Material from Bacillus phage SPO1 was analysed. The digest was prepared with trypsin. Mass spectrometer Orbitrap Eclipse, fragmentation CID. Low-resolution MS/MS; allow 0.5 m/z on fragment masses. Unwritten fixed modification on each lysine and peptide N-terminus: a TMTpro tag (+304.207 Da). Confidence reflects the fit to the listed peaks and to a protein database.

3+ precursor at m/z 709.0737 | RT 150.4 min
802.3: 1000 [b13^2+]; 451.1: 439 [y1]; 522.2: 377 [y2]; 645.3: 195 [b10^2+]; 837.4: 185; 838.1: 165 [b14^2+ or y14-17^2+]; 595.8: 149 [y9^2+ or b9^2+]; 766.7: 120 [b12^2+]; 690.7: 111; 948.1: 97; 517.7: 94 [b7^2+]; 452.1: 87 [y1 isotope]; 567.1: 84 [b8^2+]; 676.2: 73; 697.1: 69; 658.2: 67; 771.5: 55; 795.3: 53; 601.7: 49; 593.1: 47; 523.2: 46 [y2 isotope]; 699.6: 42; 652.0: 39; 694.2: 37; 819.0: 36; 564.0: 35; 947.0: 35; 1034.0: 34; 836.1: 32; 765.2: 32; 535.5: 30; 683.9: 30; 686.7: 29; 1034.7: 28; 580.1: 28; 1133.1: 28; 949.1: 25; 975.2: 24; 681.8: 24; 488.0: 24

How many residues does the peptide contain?
The peptide has 15 residues.

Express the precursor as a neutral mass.
Taking the proton mass 1.00728 off the m/z and then multiplying by 3 gives 2124.199 Da.

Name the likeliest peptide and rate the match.
EYGLPAVVGVENAAK (99%)

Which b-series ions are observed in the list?
b7, b8, b10, b12 and b13.

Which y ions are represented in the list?
y1 and y2.